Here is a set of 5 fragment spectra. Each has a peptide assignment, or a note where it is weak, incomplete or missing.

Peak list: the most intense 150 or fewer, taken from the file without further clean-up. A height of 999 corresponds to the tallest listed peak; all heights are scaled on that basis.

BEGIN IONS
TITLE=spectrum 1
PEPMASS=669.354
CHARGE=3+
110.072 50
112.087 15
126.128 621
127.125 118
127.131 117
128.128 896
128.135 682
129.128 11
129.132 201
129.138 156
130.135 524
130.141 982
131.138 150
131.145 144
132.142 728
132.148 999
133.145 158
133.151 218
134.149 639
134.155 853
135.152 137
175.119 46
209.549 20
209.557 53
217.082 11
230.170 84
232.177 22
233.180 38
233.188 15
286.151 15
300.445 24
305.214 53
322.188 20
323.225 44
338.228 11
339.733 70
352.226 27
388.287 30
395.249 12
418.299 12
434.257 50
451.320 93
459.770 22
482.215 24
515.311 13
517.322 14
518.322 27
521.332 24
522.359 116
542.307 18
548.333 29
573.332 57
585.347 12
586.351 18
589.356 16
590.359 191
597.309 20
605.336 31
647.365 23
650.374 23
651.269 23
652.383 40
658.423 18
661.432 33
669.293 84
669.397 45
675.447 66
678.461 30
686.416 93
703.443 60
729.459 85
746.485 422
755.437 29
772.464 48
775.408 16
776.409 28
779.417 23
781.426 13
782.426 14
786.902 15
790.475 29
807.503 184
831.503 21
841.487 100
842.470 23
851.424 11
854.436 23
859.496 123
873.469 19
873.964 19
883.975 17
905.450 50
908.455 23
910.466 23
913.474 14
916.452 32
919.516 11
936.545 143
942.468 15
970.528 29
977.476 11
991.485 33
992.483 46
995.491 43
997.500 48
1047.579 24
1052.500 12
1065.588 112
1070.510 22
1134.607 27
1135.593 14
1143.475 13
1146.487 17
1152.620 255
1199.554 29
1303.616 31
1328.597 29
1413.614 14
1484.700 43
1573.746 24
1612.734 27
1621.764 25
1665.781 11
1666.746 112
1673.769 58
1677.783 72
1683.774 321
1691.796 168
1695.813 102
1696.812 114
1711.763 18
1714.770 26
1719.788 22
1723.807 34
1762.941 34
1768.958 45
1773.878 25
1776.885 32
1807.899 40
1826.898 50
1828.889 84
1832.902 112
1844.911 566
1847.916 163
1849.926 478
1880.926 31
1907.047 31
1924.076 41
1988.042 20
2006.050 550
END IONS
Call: [+304.2071]-ERIC[+47.9847]SEEERAK[+304.2071]
Confidence: 40%
Close rivals: another sequence or form [60%]
Fragment annotation: immonium R-NH3 112.09 | reporter 126.13 | reporter 127.13 | reporter 127.13 | reporter 128.13 | reporter 128.14 | reporter 129.13 | reporter 129.13 | reporter 129.14 | reporter 130.14 | reporter 130.14 | reporter 131.14 | reporter 131.15 | reporter 132.14 | reporter 132.15 | reporter 133.15 | reporter 133.15 | reporter 134.15 | reporter 134.16 | reporter 135.15 | whole tag 305.21 | y3 2+ 339.73 | b3 2+ 352.23 | y4-H2O 2+ 395.25 | b1 434.26 | y1 451.32 | y5-H2O 2+ 459.77 | y2 522.36 | b2-NH3 573.33 | b2 590.36 | y3-NH3 661.43 | a3 675.45 | y3 678.46 | b3-NH3 686.42 | b3 703.44 | y10 2+ 786.90 | y4-NH3 790.48 | y4 807.50 | b4 854.44 | y5-NH3 919.52 | y5 936.55 | y6-H2O 1047.58 | b6-H2O 1052.50 | y6 1065.59 | b6 1070.51 | y7-H2O 1134.61 | y7-NH3 1135.59 | y7 1152.62 | b7 1199.55 | y8 1303.62 | b8 1328.60 | b9 1484.70 | p 2006.05

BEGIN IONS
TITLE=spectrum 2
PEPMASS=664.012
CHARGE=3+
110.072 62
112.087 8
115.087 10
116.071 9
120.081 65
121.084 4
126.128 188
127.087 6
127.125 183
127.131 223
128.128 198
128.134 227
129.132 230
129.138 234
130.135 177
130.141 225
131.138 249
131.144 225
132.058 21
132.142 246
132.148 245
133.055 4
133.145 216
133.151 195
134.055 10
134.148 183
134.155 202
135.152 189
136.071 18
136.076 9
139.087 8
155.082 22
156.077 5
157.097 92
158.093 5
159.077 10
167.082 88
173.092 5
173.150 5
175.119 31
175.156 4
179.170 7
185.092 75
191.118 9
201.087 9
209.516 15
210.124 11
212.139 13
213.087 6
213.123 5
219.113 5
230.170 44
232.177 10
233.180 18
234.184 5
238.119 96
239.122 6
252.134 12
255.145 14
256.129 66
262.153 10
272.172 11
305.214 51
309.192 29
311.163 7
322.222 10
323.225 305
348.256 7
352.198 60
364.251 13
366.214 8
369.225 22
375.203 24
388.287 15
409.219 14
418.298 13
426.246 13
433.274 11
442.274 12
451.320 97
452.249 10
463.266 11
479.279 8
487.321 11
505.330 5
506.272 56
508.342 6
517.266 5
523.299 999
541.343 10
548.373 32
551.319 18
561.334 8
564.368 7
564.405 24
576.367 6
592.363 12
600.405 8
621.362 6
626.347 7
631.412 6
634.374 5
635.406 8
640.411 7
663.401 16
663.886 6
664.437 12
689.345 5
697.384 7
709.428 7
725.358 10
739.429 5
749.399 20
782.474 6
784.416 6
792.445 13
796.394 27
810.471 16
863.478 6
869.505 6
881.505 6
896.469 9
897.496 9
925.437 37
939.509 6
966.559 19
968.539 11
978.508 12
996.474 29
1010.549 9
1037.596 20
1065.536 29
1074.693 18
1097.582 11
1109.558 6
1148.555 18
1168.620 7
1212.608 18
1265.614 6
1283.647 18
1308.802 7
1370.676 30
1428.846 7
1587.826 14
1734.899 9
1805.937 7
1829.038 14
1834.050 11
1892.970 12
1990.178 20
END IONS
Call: (+304.21)-PSAFSSLAEASDPGPPR
Confidence: 99%
Fragment annotation: immonium R-NH3 112.09 | immonium F 120.08 | immonium F isotope 121.08 | reporter 126.13 | PG-CO internal 127.09 | reporter 127.13 | reporter 127.13 | reporter 128.13 | reporter 128.13 | reporter 129.13 | reporter 129.14 | reporter 130.14 | reporter 130.14 | reporter 131.14 | reporter 131.14 | reporter 132.14 | reporter 132.15 | reporter 133.15 | reporter 133.15 | reporter 134.15 | reporter 134.16 | reporter 135.15 | PG internal 155.08 | y1-NH3 158.09 | SA internal 159.08 | AE-CO internal 173.09 | y1 175.12 | DP-CO internal 185.09 | AF-CO internal 191.12 | AE internal 201.09 | DP internal 213.09 | AF internal 219.11 | PGP internal 252.13 | y2-NH3 255.15 | y5 2+ 262.15 | y2 272.17 | whole tag 305.21 | y3-NH3 352.20 | y3 369.23 | y4-NH3 409.22 | y4 426.25 | y5-NH3 506.27 | y5 523.30 | y7 725.36 | y8 796.39 | y9 925.44 | y10 996.47 | y11 1109.56 | y13-H2O 1265.61

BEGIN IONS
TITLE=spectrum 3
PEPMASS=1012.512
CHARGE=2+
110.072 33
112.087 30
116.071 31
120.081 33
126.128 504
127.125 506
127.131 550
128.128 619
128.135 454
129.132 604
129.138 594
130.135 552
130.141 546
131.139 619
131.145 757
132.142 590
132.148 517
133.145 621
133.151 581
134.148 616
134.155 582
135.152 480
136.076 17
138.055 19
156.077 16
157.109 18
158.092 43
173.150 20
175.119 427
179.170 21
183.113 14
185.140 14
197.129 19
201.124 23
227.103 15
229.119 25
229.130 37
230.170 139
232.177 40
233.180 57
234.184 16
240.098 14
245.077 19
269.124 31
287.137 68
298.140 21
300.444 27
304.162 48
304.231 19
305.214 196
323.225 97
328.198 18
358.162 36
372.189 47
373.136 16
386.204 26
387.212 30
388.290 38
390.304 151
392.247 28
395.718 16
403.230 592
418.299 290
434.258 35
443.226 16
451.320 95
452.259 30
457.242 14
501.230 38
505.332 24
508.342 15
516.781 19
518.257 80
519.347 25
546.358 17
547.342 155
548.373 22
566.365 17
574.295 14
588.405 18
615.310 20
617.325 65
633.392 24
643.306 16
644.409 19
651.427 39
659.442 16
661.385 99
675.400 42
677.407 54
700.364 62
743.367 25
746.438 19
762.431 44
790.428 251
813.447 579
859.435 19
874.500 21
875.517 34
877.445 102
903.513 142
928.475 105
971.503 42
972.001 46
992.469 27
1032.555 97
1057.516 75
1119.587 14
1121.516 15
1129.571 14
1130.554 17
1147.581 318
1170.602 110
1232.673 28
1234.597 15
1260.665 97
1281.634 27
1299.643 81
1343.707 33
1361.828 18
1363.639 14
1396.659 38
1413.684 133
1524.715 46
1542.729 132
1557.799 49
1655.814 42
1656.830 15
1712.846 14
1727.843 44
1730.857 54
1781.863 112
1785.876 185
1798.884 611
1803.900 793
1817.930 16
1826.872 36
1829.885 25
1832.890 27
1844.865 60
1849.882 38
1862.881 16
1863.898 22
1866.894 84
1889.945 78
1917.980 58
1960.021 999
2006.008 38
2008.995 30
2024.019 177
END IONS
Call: (+304.21)-LQ(+0.98)NEIEDLM(+15.99)VDVER
Confidence: 98%
Fragment annotation: immonium R-NH3 112.09 | reporter 126.13 | reporter 127.13 | reporter 127.13 | reporter 128.13 | reporter 128.14 | reporter 129.13 | reporter 129.14 | reporter 130.14 | reporter 130.14 | reporter 131.14 | reporter 131.15 | reporter 132.14 | reporter 132.15 | reporter 133.15 | reporter 133.15 | reporter 134.15 | reporter 134.16 | reporter 135.15 | y1-H2O 157.11 | y1-NH3 158.09 | y1 175.12 | y2-NH3 287.14 | y2 304.16 | whole tag 305.21 | IED internal 358.16 | Q(+0.98)NE internal 373.14 | y3-NH3 386.20 | a1 390.30 | y3 403.23 | b1 418.30 | y4-NH3 501.23 | y4 518.26 | a2 519.35 | b2 547.34 | y5 617.33 | a3 633.39 | b3 661.39 | y6-CH4SO 700.36 | a4 762.43 | b4 790.43 | y7-CH4SO 813.45 | y7-H2O 859.44 | a5 875.52 | y7 877.45 | b5 903.51 | y8-CH4SO 928.48 | y8 992.47 | b6 1032.56 | y9-CH4SO 1057.52 | a7 1119.59 | y9 1121.52 | b7-H2O 1129.57 | b7-NH3 1130.55 | b7 1147.58 | y10-CH4SO 1170.60 | a8 1232.67 | y10 1234.60 | b8 1260.67 | y11-CH4SO 1299.64 | b9-CH4SO 1343.71 | y11 1363.64 | y12-CH4SO 1413.68 | y13-CH4SO 1542.73 | b11-CH4SO 1557.80 | b13-NH3 1832.89 | p 2024.02

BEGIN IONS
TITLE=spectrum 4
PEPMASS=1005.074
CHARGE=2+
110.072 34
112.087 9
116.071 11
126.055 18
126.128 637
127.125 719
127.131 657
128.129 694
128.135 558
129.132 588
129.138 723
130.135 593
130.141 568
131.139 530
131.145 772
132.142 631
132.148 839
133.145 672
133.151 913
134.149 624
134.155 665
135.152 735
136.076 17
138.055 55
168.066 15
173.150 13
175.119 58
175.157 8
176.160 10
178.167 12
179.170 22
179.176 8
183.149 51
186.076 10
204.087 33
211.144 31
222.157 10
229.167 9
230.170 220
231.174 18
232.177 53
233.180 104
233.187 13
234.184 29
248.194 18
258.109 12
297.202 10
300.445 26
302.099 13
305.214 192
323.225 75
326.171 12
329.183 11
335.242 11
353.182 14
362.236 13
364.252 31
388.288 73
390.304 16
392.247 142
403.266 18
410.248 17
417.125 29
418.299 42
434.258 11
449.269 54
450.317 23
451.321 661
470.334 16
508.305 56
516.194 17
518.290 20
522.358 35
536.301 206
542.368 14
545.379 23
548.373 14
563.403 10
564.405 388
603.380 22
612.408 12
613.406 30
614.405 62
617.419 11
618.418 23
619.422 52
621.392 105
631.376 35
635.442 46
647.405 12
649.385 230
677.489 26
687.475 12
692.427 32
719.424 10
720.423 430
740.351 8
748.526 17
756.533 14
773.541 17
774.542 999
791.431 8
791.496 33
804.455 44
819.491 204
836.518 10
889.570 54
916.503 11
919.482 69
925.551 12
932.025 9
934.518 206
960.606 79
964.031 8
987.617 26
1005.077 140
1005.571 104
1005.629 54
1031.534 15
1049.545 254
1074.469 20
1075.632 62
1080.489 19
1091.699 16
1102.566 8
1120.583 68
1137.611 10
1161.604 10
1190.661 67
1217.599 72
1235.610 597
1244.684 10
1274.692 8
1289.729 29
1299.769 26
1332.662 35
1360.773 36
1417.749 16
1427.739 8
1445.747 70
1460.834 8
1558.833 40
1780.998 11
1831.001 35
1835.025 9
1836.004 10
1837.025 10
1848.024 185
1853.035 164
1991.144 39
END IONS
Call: (+304.21)-SGSLAVDN(+0.98)ADPILK(+304.21)
Confidence: 99%
Fragment annotation: reporter 126.13 | reporter 127.13 | reporter 127.13 | reporter 128.13 | reporter 128.14 | reporter 129.13 | reporter 129.14 | reporter 130.14 | reporter 130.14 | reporter 131.14 | reporter 131.15 | reporter 132.14 | reporter 132.15 | reporter 133.15 | reporter 133.15 | reporter 134.15 | reporter 134.16 | reporter 135.15 | PI-CO internal 183.15 | PI internal 211.14 | DN(+0.98)A internal 302.10 | whole tag 305.21 | DPI internal 326.17 | GSLA internal 329.18 | a1 364.25 | b1 392.25 | DN(+0.98)AD internal 417.13 | b2 449.27 | y1 451.32 | a3 508.31 | b3-H2O 518.29 | b3 536.30 | y2 564.41 | a4 621.39 | b4-H2O 631.38 | b4 649.39 | y3 677.49 | a5 692.43 | b5 720.42 | y4-H2O 756.53 | y4 774.54 | a6 791.50 | b6 819.49 | y5 889.57 | b7-H2O 916.50 | b7 934.52 | y6 960.61 | p 2+ 1005.08 | p 2+ isotope 1005.57 | b8-H2O 1031.53 | b8 1049.55 | y7 1075.63 | b9-H2O 1102.57 | b9 1120.58 | y8 1190.66 | b10-H2O 1217.60 | b10 1235.61 | y9 1289.73 | b11 1332.66 | y10 1360.77 | a12 1417.75 | b12-H2O 1427.74 | b12 1445.75 | b13 1558.83

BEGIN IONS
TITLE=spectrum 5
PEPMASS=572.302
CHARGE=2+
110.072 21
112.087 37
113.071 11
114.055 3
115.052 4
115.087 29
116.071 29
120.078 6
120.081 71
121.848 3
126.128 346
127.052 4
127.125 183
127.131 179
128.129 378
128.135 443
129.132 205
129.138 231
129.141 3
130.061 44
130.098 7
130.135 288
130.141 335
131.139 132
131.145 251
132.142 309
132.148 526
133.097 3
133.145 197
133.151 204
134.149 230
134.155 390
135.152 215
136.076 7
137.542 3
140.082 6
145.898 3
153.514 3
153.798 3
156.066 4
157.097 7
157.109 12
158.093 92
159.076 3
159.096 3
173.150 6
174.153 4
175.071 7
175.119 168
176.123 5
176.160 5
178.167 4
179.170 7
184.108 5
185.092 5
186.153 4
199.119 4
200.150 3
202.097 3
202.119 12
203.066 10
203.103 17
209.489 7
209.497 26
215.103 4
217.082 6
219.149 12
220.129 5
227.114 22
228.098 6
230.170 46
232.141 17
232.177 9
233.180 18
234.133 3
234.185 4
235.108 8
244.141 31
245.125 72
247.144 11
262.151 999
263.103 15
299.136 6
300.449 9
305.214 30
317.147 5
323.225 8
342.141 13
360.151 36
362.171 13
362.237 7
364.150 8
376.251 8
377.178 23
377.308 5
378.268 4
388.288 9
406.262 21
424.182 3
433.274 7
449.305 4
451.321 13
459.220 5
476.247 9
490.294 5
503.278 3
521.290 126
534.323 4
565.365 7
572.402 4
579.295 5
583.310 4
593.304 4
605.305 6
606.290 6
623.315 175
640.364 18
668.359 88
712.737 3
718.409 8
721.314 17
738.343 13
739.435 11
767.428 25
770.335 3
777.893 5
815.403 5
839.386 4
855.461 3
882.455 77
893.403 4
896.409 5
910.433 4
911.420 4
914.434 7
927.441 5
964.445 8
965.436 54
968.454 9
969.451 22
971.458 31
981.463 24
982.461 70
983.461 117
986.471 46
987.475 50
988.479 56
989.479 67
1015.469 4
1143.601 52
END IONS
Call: (+304.21)-TDFVN(+0.98)SR
Confidence: 99%
Fragment annotation: immonium R-NH3 112.09 | immonium F 120.08 | reporter 126.13 | reporter 127.13 | reporter 127.13 | reporter 128.13 | reporter 128.14 | reporter 129.13 | reporter 129.14 | reporter 129.14 | reporter 130.14 | reporter 130.14 | reporter 131.14 | reporter 131.15 | reporter 132.14 | reporter 132.15 | reporter 133.15 | reporter 133.15 | reporter 134.15 | reporter 134.16 | reporter 135.15 | y1-H2O 157.11 | y1-NH3 158.09 | y1-NH3 isotope 159.10 | N(+0.98)S-CO internal 175.07 | y1 175.12 | y1 isotope 176.12 | N(+0.98)S internal 203.07 | VN(+0.98) internal 215.10 | FV-CO internal 219.15 | DF-CO internal 235.11 | y2-H2O 244.14 | y2-NH3 245.13 | FV internal 247.14 | y2 262.15 | DF internal 263.10 | whole tag 305.21 | y3-NH3 360.15 | DFV internal 362.17 | y3 377.18 | a1 378.27 | b1 406.26 | y4-NH3 459.22 | y4 476.25 | b2-H2O 503.28 | b2 521.29 | y5-H2O 605.31 | y5-NH3 606.29 | y5 623.32 | a3 640.36 | b3 668.36 | y6-NH3 721.31 | y6 738.34 | a4 739.44 | b4 767.43 | b5 882.46 | p 1143.60

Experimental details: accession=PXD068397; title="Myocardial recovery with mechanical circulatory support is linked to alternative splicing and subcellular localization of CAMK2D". Material from Homo sapiens was analysed. The study seeks molecular signatures of myocardial recovery (reverse remodeling) after left ventricular assist device support in heart failure. Paired pre- and post-LVAD myocardial samples from responders and non-responders, plus non-failing control hearts, were profiled by RNA-seq and TMT proteomics and phosphoproteomics, with follow-up in rodent cardiomyocytes and engineered heart tissues. Digestion: trypsin. Spectra were acquired on Q Exactive HF-X. Note that fragments of known charge are reported as if singly charged.